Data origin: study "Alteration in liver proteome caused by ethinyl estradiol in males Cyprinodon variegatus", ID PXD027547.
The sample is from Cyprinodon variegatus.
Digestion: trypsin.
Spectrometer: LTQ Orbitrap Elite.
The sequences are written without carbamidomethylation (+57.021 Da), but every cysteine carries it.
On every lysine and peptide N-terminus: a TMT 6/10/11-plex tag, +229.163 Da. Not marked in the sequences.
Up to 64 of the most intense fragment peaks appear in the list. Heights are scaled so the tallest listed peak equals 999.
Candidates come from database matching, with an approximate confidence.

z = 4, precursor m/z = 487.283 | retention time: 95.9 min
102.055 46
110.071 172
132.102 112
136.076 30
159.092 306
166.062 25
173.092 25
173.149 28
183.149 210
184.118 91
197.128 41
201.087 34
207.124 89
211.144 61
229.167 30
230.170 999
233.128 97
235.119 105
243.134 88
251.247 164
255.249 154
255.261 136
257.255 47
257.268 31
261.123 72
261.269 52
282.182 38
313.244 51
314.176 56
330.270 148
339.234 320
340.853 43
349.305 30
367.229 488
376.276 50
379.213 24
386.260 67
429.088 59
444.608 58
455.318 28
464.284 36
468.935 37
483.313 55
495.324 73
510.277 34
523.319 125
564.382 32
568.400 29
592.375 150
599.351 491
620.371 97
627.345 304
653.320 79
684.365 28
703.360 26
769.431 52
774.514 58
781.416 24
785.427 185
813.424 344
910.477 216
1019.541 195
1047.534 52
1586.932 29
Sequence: HPYWPHKPIAEL
ID confidence: 0.99
Modifications: only the fixed ones | Chemical formula: C89[13C]8H142N20[15N]2O20 | Monoisotopic mass: 1945.0980 Da | Bonds covered: 8 of 11 | From protein: ATP synthase subunit d, mitochondrial (A0A3Q2EHS2) | Location: 150-161 | Precursor neutral mass: 1945.103 Da
Annotated peaks:
102.055 46 E immonium
110.071 172 H immonium
132.102 112 y1
136.076 30 Y immonium
159.092 306 W immonium
166.062 25 none
173.092 25 AE-CO internal
173.149 28 none
183.149 210 PI-CO internal
184.118 91 b1++
197.128 41 none
201.087 34 AE internal
207.124 89 PH-CO internal
211.144 61 PI internal
229.167 30 none
230.170 999 cleaved tag
233.128 97 PY-CO internal
235.119 105 PH internal
243.134 88 y2-H2O
251.247 164 none
255.249 154 none
255.261 136 none
257.255 47 none
257.268 31 none
261.123 72 PY internal
261.269 52 none
282.182 38 PIA internal
313.244 51 none
314.176 56 b3++
330.270 148 none
339.234 320 a1
340.853 43 none
349.305 30 none
367.229 488 b1
376.276 50 none
379.213 24 none
386.260 67 none
429.088 59 none
444.608 58 none
455.318 28 KP internal
464.284 36 b2
468.935 37 b7+++
483.313 55 none
495.324 73 HK internal
510.277 34 none
523.319 125 none
564.382 32 none
568.400 29 KPI internal
592.375 150 PHK internal
599.351 491 a3
620.371 97 none
627.345 304 b3
653.320 79 none
684.365 28 none
703.360 26 none
769.431 52 none
774.514 58 none
781.416 24 none
785.427 185 a4
813.424 344 b4
910.477 216 b5
1019.541 195 a6
1047.534 52 b6
1586.932 29 none